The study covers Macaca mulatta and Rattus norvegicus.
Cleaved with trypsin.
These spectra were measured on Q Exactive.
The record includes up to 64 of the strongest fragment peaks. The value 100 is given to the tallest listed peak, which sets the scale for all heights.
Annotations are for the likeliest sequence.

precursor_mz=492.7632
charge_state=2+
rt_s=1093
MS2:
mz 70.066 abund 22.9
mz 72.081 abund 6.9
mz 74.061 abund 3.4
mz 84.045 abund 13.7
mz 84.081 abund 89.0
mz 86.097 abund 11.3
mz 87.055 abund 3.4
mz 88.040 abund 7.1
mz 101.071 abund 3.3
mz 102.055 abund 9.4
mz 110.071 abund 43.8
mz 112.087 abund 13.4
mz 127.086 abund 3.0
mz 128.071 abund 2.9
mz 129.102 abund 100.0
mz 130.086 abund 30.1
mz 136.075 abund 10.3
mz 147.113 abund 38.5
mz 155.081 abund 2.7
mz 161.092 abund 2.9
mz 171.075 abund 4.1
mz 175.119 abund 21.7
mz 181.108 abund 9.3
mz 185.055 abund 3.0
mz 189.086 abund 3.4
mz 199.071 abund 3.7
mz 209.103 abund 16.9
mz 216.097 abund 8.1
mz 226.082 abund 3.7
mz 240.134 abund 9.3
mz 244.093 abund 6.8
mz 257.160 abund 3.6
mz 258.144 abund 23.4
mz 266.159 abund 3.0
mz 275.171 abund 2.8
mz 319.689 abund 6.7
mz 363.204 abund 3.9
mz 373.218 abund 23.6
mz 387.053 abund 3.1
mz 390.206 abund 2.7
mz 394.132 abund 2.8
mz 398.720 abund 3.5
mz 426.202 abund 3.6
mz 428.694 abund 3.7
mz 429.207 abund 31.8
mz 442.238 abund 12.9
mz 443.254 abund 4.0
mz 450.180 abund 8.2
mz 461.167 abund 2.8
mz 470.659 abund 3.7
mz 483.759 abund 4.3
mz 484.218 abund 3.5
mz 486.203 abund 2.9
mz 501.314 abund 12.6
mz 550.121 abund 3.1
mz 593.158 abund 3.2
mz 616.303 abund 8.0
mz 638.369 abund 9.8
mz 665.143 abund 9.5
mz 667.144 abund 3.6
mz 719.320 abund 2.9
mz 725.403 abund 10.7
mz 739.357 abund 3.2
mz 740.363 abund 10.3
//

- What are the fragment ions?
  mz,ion
175.12,y1
373.22,y3
501.31,y4
638.37,y5
319.69,y5²⁺
725.40,y6
363.20,y6²⁺
398.72,y7²⁺
442.24,y8²⁺
189.09,b2
484.22,b5
390.21,y7-NH3²⁺
171.08,b2-H2O
74.06,a1
161.09,a2
483.76,parent-H2O²⁺
70.07,immonium P
84.08,immonium K-NH3
110.07,immonium H
112.09,immonium R-NH3

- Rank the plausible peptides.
  TSASHKPTR - near certain, 99%

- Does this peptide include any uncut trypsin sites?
  None were missed.

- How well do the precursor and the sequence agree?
  theoretical_mz=492.7647; error=-3.0 ppm.

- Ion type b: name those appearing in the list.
  b2 and b5.